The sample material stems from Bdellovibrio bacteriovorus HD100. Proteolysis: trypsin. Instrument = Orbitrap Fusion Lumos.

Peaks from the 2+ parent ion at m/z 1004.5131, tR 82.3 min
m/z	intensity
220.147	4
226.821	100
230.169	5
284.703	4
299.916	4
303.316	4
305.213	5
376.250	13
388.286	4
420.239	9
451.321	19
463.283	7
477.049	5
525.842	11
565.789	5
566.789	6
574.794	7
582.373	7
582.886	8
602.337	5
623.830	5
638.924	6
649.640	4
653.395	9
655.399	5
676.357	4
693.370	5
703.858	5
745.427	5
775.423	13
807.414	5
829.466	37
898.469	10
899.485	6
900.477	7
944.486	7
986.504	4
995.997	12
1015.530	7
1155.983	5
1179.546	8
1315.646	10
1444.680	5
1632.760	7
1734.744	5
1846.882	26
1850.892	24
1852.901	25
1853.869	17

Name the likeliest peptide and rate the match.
{"(tmtpro)-ASTENWADNIQWLR": 0.99}

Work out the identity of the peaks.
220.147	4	?
226.821	100	?
230.169	5	?
284.703	4	?
299.916	4	?
303.316	4	?
305.213	5	tag ion
376.250	13	b1
388.286	4	?
420.239	9	?
451.321	19	?
463.283	7	b2
477.049	5	?
525.842	11	?
565.789	5	?
566.789	6	?
574.794	7	?
582.373	7	?
582.886	8	?
602.337	5	y4
623.830	5	?
638.924	6	?
649.640	4	?
653.395	9	?
655.399	5	?
676.357	4	?
693.370	5	b4
703.858	5	?
745.427	5	?
775.423	13	?
807.414	5	b5
829.466	37	y6
898.469	10	?
899.485	6	?
900.477	7	?
944.486	7	y7
986.504	4	?
995.997	12	precursor-NH3^2
1015.530	7	y8
1155.983	5	?
1179.546	8	b8
1315.646	10	y10
1444.680	5	y11
1632.760	7	y13
1734.744	5	?
1846.882	26	?
1850.892	24	?
1852.901	25	?
1853.869	17	?

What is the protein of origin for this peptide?
Uncharacterized protein (Bd0895, Q6MPG0), residues 36 to 49.

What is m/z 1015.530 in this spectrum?
The ion y8 accounts for m/z 1015.530: the last 8 residues (ADNIQWLR), charge 1+.

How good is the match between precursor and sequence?
The calculated value is m/z 1004.5140, and the resulting error is -0.9 ppm.

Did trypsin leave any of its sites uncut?
Missed sites: 0.